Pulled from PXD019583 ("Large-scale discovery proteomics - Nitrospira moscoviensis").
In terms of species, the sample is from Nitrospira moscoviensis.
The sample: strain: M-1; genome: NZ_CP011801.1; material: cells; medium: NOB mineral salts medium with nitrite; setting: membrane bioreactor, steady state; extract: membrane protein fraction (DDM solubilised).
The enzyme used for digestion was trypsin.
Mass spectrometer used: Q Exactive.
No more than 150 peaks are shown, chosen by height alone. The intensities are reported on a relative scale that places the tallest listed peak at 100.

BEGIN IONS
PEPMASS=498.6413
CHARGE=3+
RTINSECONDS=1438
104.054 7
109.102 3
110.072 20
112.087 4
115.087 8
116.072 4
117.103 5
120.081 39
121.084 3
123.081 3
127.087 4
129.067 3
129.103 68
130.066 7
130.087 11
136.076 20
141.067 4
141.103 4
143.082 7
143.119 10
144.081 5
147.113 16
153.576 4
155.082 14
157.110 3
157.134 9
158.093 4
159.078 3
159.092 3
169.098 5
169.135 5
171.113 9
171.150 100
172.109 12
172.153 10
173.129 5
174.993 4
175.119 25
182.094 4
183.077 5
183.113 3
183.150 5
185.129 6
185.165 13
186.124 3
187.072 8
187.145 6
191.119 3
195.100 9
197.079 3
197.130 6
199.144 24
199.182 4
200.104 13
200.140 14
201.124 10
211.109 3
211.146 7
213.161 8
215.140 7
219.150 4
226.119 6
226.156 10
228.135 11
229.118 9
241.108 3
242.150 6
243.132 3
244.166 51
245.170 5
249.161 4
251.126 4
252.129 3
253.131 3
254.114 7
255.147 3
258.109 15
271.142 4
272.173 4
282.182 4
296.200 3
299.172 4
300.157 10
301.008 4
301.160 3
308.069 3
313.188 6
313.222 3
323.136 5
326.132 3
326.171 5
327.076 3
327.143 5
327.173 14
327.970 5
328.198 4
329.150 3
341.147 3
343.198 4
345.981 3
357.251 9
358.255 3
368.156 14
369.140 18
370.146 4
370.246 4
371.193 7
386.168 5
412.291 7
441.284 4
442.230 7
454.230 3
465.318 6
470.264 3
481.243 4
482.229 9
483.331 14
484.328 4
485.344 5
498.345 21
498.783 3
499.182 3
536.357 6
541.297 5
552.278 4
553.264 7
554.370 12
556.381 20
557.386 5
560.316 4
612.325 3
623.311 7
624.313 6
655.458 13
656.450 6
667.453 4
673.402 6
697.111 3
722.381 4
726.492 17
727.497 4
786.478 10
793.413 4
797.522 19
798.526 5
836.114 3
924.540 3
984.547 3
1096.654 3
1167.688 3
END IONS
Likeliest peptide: VVQAADLAAVAKLPK (confidence 99%)
Mods: none
Calculated monoisotopic mass: 1492.8977 Da
Precursor mass error: +2.9 ppm
Backbone bonds with an ion: 9 of 14
Protein: Multifunctional fusion protein (rplJL, A0A0K2G9H7)
Neutral mass: 1492.902 Da
Identified fragments: 147.113 is y1+ | 244.166 is y2+ | 357.251 is y3+ | 485.344 is y4+ | 556.381 is y5+ | 655.458 is y6+ | 726.492 is y7+ | 797.522 is y8+ | 199.144 is b2+ | 129.103 is y1-H2O+ | 130.087 is y1-NH3+ | 226.156 is y2-H2O+ | 171.150 is a2+ | 242.150 is AAV internal | 258.109 is AAD internal | 271.142 is QAA internal | 299.172 is VQA internal | 300.157 is ADL internal | 313.188 is AAVA internal | 313.222 is AKL internal | 370.246 is AVAK internal | 371.193 is AADL internal | 386.168 is QAAD internal | 412.291 is VAKL internal | 172.153 is a2+ isotope | 245.170 is y2+ isotope | 301.160 is ADL internal isotope | 358.255 is y3+ isotope | 557.386 is y5+ isotope | 727.497 is y7+ isotope | 798.526 is y8+ isotope